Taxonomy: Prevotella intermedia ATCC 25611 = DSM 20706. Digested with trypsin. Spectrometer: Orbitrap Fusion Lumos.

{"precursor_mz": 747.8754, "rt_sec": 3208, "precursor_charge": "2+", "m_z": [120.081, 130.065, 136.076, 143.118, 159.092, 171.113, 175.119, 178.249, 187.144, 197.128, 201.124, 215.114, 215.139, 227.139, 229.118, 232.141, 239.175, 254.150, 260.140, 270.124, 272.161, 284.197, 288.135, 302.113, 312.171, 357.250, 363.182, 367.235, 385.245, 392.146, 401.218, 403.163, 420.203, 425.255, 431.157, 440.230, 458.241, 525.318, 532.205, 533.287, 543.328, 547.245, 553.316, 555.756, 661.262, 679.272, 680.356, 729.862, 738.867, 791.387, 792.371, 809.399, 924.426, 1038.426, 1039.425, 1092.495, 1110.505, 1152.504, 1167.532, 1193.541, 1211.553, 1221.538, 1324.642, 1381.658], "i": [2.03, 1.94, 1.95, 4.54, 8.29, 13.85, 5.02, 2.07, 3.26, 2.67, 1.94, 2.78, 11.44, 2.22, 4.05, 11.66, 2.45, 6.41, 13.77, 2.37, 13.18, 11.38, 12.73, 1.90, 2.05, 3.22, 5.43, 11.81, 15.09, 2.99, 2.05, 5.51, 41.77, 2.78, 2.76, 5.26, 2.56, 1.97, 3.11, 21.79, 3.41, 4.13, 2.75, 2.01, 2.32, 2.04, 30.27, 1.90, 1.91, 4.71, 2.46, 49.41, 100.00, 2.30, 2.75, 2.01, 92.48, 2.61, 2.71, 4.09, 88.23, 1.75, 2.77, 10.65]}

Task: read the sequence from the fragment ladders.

In neutral form, the 2+ precursor at m/z 747.8754 has a mass of 1493.736 Da.

Reading the y ions from the C-terminus, with water plus a proton (19.018) as the start:
y1 175.119: +156.101 = R
y2 232.141: +57.022 = G
y3 363.182: +131.041 = M
y4 420.203: +57.021 = G
y5 533.287: +113.084 = L/I
y6 680.356: +147.069 = F
y7 809.399: +129.043 = E
y8 924.426: +115.027 = D
y9 1110.505: +186.079 = W
y10 1211.553: +101.048 = T
y11 1324.642: +113.089 = L/I
y12 1381.658: +57.016 = G
The whole peptide (MH+) lies 113.09 above the last y ion, matching L/I

Starting from a proton (1.007), the b series reads from the N-terminus:
b2 171.113: +170.106 = perhaps A + V, or G + L/I (order unknown)
b3 284.197: +113.084 = L/I
b4 385.245: +101.048 = T

Sequence matched: LGITWDEFIGMGR (theoretical mass 1493.734 Da). Note that the steps do not separate L from I.

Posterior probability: 99%
Marked peaks:
| m/z | ion |
|---|---|
| 120.081 | immonium F |
| 143.118 | a2 |
| 159.092 | immonium W |
| 171.113 | b2 |
| 175.119 | y1 |
| 187.144 | int. IT-CO |
| 197.128 | int. IT-H2O |
| 215.114 | y2-NH3 |
| 215.139 | int. IT |
| 232.141 | y2 |
| 254.150 | int. GIT-H2O |
| 260.140 | int. TW-CO |
| 270.124 | int. TW-H2O |
| 272.161 | int. GIT |
| 284.197 | b3 |
| 288.135 | int. TW |
| 302.113 | int. WD |
| 357.250 | a4 |
| 363.182 | y3 |
| 367.235 | b4-H2O |
| 385.245 | b4 |
| 392.146 | int. DEF |
| 401.218 | int. ITW |
| 403.163 | int. TWD |
| 420.203 | y4 |
| 431.157 | int. WDE |
| 458.241 | int. GITW |
| 532.205 | int. TWDE |
| 533.287 | y5 |
| 547.245 | y9-NH3++ |
| 553.316 | b5-H2O |
| 555.756 | y9++ |
| 680.356 | y6 |
| 738.867 | prec-H2O++ |
| 791.387 | y7-H2O |
| 792.371 | y7-NH3 |
| 809.399 | y7 |
| 924.426 | y8 |
| 1092.495 | y9-H2O |
| 1110.505 | y9 |
| 1193.541 | y10-H2O |
| 1211.553 | y10 |
| 1324.642 | y11 |
| 1381.658 | y12 |